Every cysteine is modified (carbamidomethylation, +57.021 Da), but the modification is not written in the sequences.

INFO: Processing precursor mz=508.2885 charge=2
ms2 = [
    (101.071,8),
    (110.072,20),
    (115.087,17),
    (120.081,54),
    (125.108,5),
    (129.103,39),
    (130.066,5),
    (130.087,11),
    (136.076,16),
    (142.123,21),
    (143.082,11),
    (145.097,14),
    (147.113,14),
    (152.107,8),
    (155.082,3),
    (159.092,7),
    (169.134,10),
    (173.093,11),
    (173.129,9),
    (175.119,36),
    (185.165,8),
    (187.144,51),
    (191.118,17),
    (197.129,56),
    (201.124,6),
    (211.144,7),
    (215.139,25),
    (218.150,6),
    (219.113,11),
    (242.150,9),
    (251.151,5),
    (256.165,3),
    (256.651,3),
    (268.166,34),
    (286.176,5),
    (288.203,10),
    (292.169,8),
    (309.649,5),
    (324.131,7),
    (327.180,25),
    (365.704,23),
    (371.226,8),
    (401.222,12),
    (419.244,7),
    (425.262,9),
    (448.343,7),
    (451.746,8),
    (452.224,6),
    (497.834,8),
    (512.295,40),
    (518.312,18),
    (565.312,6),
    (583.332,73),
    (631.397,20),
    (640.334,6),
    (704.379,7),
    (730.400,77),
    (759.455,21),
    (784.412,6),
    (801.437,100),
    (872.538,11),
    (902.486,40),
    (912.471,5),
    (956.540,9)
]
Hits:
1. LTAFASHIR (confidence 99%)
Mods: none
Chemical formula: C46H74N14O12
Theoretical neutral mass: 1014.5611 Da
Bonds covered: 8 of 8
Species: Homo sapiens
Precursor neutral mass: 1014.562 Da
Peak assignments:
110.07	imm(H)
120.08	imm(F)
145.10	TA-CO internal
155.08	TA-H2O internal
173.09	TA internal
175.12	y1
187.14	a2
191.12	AF-CO internal
197.13	b2-H2O
215.14	b2
219.11	AF internal
251.15	HI internal
256.65	y4++
268.17	b3-H2O
286.18	b3
288.20	y2
292.17	y5++
365.70	y6++
401.22	y7++
425.26	y3
451.75	y8++
512.30	y4
583.33	y5
730.40	y6
784.41	y7-NH3
801.44	y7
902.49	y8

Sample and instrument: Sample source (organism): Homo sapiens. Recorded for this sample: material: bladder tissue; method: LC-MS/MS, Q Exactive HF. The technique used to fragment the peptides was HCD.